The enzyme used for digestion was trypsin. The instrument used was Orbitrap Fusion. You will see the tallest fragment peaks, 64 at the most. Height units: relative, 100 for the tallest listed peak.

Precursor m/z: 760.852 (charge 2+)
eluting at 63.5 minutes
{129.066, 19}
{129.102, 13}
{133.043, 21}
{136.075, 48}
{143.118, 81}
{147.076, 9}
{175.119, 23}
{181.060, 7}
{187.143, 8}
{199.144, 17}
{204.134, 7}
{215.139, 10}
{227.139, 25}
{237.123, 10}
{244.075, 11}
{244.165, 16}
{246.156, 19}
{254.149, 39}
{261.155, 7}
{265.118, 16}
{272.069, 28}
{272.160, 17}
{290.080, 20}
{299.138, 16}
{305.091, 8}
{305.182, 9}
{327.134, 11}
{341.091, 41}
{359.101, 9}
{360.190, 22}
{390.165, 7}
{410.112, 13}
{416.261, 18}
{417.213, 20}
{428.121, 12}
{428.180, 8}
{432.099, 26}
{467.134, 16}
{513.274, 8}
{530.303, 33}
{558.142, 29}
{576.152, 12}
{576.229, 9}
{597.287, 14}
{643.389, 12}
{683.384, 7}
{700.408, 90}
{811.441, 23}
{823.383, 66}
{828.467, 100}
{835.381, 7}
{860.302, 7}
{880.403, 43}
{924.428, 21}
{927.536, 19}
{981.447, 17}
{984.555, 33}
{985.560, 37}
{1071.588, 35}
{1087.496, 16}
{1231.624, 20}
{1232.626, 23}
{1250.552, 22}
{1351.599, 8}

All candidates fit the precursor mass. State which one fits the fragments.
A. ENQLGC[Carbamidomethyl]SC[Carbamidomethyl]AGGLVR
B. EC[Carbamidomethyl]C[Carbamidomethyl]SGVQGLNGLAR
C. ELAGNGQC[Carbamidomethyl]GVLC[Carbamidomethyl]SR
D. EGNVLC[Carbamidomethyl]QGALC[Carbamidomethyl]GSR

Candidate B, EC[Carbamidomethyl]C[Carbamidomethyl]SGVQGLNGLAR.

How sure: 99%
What each peak is:
| m/z | ion |
|---|---|
| 828.467 | y8 |
| 700.408 | y7 |
| 985.560 | y10 iso1 |
| 1071.588 | y11 |
| 984.555 | y10 |
| 530.303 | y5 |
| 272.069 | b2-H2O |
| 432.099 | b3-H2O |
| 175.119 | y1 |
| 811.441 | y8-NH3 |
| 1232.626 | y12 iso1 |
| 133.043 | immonium C(cam) |
| 1231.624 | y12 |
| 290.080 | b2 |
| 246.156 | y2 |
| 927.536 | y9 |
| 416.261 | y4 |
| 576.152 | b5-H2O |
| 643.389 | y6 |
| 305.091 | int(C[Carbamidomethyl]SG) |
| 513.274 | y5-NH3 |
| 683.384 | y7-NH3 |
| 860.302 | b8-H2O |